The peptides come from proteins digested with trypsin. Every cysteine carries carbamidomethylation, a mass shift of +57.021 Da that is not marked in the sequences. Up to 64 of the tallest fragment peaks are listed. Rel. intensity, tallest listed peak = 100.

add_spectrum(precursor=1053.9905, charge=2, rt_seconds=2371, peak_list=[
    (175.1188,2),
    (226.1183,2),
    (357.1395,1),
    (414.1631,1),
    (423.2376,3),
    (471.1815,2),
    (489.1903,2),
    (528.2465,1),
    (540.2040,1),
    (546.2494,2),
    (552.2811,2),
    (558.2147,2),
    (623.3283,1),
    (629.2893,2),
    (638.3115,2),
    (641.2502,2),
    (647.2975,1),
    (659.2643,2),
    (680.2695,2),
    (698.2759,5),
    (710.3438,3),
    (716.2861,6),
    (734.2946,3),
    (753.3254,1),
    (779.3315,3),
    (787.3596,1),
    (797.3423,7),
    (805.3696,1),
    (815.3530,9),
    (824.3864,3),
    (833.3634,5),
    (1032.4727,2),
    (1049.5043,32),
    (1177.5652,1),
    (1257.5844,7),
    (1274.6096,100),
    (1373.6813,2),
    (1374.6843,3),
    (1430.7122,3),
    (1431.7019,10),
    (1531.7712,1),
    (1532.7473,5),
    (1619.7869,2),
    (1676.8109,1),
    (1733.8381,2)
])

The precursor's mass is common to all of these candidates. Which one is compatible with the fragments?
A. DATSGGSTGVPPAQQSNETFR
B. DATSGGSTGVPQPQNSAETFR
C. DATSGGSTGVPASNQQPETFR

Best fit: B

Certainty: almost certain, 99%
Fragment ions:
* 175.1188 = y1
* 226.1183 = int(PQ)
* 357.1395 = b4-H2O
* 414.1631 = b5-H2O
* 423.2376 = y3
* 471.1815 = b6-H2O
* 489.1903 = b6
* 552.2811 = y4
* 558.2147 = b7-H2O
* 629.2893 = y11-NH3^2
* 659.2643 = b8-H2O
* 710.3438 = y6
* 716.2861 = b9-H2O
* 734.2946 = b9
* 805.3696 = a10
* 815.3530 = b10-H2O
* 824.3864 = y7
* 833.3634 = b10
* 1032.4727 = y9-NH3
* 1049.5043 = y9
* 1177.5652 = y10
* 1257.5844 = y11-NH3
* 1274.6096 = y11
* 1373.6813 = y12
* 1374.6843 = y12 M+1
* 1430.7122 = y13
* 1531.7712 = y14